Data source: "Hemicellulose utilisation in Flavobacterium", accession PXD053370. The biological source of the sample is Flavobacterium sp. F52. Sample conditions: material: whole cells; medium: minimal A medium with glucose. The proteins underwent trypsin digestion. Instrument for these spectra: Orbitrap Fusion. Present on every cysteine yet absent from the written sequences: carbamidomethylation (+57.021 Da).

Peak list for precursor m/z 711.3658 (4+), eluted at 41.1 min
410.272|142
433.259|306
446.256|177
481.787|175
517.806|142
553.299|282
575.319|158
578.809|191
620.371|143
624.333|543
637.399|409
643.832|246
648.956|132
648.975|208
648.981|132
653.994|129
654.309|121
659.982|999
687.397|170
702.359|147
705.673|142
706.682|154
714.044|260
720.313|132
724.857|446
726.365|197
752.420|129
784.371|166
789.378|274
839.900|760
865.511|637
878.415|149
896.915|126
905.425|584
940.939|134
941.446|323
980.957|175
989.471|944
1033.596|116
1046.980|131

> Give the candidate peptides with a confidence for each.
LKAPLNLDPAMTEYEFANHIQELGK
Reliability: confident
Alternative assignments: none found

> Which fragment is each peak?
b4 = 410.272 | b8 2+ = 433.259 | y4 = 446.256 | b9 2+ = 481.787 | y10 2+ = 578.809 | b6-NH3 = 620.371 | b12-H2O 2+ = 624.333 | b6 = 637.399 | y17 3+ = 659.982 | y6 = 687.397 | y12 2+ = 724.857 | y13 2+ = 789.378 | y14 2+ = 839.900 | b8 = 865.511 | y15-NH3 2+ = 896.915 | y15 2+ = 905.425 | y16 2+ = 940.939 | y17-NH3 2+ = 980.957 | y17 2+ = 989.471 | b10 = 1033.596 | y18 2+ = 1046.980

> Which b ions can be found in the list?
b4, b6, b8, b9 and b10.

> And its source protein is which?
Glycine dehydrogenase (decarboxylating) (gcvP, A0AAC9D079, Flavobacterium anhuiense), residues 58 to 82.